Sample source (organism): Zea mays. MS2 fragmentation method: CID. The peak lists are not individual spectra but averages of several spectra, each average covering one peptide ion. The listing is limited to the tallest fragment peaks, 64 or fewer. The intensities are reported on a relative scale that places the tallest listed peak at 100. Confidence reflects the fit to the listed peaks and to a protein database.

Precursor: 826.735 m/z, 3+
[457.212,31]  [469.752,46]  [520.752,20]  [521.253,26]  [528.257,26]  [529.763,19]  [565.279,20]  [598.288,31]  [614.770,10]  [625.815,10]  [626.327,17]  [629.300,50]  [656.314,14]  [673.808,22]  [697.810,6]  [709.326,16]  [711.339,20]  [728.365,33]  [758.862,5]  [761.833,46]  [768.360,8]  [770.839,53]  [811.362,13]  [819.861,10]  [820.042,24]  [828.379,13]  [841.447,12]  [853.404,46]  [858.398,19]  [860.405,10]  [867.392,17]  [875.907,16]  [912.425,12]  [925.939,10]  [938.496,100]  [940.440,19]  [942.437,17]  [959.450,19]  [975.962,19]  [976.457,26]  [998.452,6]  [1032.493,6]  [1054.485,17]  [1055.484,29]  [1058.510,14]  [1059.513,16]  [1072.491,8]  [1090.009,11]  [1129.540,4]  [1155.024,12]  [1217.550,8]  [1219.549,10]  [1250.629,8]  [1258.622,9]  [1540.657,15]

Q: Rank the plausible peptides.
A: {"GLEDIQADRDDPSQPLVTAPFGH": 0.99}

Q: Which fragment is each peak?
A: y4 at 457.212; y6 at 629.300; y7 at 728.365; y8 at 841.447; y9 at 938.496; y9^2 at 469.752; y12 at 1250.629; y12^2 at 625.815; y19^2 at 1032.493; y20^2 at 1090.009; b5 at 528.257; b6 at 656.314; b11^2 at 614.770; b14 at 1540.657; b14^2 at 770.839; b16^2 at 875.907; b18^2 at 975.962; b13-H2O^2 at 697.810; b14-H2O^2 at 761.833; b16-NH3^2 at 867.392; b18^2 13C at 976.457